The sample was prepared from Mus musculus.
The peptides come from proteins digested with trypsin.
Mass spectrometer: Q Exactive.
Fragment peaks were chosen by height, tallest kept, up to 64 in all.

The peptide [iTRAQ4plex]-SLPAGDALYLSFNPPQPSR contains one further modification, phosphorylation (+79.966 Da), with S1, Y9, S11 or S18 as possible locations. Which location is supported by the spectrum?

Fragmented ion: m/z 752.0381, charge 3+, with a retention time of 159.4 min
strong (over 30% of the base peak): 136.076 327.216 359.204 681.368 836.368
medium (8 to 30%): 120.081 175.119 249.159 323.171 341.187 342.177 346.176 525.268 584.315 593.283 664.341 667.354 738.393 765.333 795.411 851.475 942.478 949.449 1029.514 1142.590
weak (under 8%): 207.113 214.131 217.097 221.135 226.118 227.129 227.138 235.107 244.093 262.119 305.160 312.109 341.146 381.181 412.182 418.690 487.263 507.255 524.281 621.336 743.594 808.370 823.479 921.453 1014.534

The peptide is [iTRAQ4plex]-S[Phospho]LPAGDALYLSFNPPQPSR; the site is S1. Judged by b6 at 765.333, b7 at 836.368 and b8 at 949.449, the fit is to S1 and not to Y9. Putting the modification on S1 matches b6 at 765.333, b7 at 836.368 and y9 at 1029.514; putting it on S11 does not. Agreement with y3 at 359.204, y6 at 681.368 and b7 at 836.368 is found for S1 but not for S18.

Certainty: 99%
Fragment annotation: 120.081 -> F immonium, 136.076 -> Y immonium, 175.119 -> y1, 207.113 -> int. SF-CO, 217.097 -> int. SF-H2O, 226.118 -> int. PQ, 235.107 -> int. SF, 244.093 -> int. AGD, 262.119 -> int. FN, 312.109 -> b1, 323.171 -> int. PPQ, 327.216 -> b2-H3PO4, 341.146 -> int. PAGD, 341.187 -> y6^2, 342.177 -> y3-NH3, 359.204 -> y3, 412.182 -> int. PAGDA, 487.263 -> y4, 507.255 -> int. PPQPS, 525.268 -> int. PAGDAL, 584.315 -> y5, 593.283 -> b4, 664.341 -> y6-NH3, 667.354 -> b6-H3PO4, 681.368 -> y6, 738.393 -> b7-H3PO4, 765.333 -> b6, 795.411 -> y7, 808.370 -> a7, 836.368 -> b7, 851.475 -> b8-H3PO4, 921.453 -> a8, 942.478 -> y8, 949.449 -> b8, 1014.534 -> b9-H3PO4, 1029.514 -> y9, 1142.590 -> y10